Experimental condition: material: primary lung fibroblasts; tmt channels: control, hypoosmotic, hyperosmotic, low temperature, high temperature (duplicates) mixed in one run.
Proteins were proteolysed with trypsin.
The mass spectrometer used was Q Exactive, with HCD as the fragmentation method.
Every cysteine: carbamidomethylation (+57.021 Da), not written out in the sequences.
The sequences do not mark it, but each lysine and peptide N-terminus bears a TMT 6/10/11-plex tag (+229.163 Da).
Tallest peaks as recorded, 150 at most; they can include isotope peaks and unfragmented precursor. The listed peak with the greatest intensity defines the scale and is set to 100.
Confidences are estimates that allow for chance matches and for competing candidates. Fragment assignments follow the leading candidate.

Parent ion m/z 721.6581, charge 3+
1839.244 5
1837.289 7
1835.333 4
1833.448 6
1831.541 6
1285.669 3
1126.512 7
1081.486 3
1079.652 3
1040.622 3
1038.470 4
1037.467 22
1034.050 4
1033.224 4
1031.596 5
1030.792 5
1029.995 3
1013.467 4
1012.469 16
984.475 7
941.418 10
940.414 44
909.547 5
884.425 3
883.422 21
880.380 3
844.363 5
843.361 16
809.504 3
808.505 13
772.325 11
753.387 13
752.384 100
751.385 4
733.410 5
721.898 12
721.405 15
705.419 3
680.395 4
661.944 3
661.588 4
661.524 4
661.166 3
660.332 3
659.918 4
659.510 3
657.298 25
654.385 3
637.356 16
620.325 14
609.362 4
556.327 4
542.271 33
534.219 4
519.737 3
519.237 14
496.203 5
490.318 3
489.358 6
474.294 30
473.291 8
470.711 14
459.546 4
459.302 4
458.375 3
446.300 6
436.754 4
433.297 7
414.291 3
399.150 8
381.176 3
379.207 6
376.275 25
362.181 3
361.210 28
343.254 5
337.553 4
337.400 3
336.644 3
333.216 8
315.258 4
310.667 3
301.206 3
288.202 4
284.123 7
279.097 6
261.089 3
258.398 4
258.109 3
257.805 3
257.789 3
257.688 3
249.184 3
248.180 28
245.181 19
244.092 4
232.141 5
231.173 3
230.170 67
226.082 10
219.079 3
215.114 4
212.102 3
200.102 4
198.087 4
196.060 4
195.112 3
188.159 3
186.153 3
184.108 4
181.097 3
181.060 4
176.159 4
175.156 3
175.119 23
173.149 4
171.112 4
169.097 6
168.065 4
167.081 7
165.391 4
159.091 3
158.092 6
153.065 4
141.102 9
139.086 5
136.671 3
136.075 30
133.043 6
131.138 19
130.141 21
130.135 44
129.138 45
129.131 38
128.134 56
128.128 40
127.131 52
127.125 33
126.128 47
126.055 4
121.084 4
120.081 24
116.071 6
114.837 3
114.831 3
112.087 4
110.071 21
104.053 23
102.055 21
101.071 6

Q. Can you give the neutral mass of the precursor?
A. Evaluating 3 × (m/z − 1.00728) gives 2161.952 Da.

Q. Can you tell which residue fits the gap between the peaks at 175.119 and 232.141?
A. Difference 57.022, in line with glycine (G) (residue mass 57.021).

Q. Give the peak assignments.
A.
* 175.119 = y1 +R
* 232.141 = y2 +G
* 379.207 = y3 +F
* 542.271 = y4 +Y
* 657.298 = y5 +D
* 772.325 = y6 +D
* 843.361 = y7 +A
* 940.414 = y8 +P
* 470.711 = y8^2+
* 1037.467 = y9 +P
* 519.237 = y9^2+
* 361.210 = b1 +M
* 474.294 = b2 +L
* 637.356 = b3 +Y
* 752.384 = b4 +D
* 883.422 = b5 +M
* 1012.469 = b6 +E
* 1126.512 = b7 +N
* 158.092 = y1-NH3
* 215.114 = y2-NH3
* 362.181 = y3-NH3
* 333.216 = a1
* 446.300 = a2
* 609.362 = a3
* 984.475 = a6
* 141.102 = int. PA-CO
* 169.097 = int. PA
* 184.108 = int. NP-CO
* 195.112 = int. PP
* 212.102 = int. NP
* 226.082 = int. EN-H2O
* 244.092 = int. EN
* 261.089 = int. ME
* 279.097 = int. YD
* 284.123 = int. PAD
* 381.176 = int. PPAD
* 399.150 = int. PADD
* 496.203 = int. PPADD
* 102.055 = immonium E
* 104.053 = immonium M
* 112.087 = immonium R-NH3
* 120.081 = immonium F
* 136.075 = immonium Y
* 230.170 = intact tag
* 126.128 = reporter ion
* 127.125 = reporter ion
* 127.131 = reporter ion
* 128.128 = reporter ion
* 128.134 = reporter ion
* 129.131 = reporter ion
* 129.138 = reporter ion
* 130.135 = reporter ion
* 130.141 = reporter ion
* 131.138 = reporter ion
* 121.084 = immonium F iso1
* 231.173 = intact tag iso1
* 519.737 = y9^2+ iso1
* 753.387 = b4 iso1
* 844.363 = y7 iso1
* 884.425 = b5 iso1
* 941.418 = y8 iso1
* 1013.467 = b6 iso1
* 1038.470 = y9 iso1

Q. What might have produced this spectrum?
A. MLYDMENPPADDYFGR, probability 99%

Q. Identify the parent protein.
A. Lipoma-preferred partner homolog (Lpp, Q8BFW7), residues 401 to 416.

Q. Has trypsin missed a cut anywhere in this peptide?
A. None present.

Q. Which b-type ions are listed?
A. b1, b2, b3, b4, b5, b6 and b7.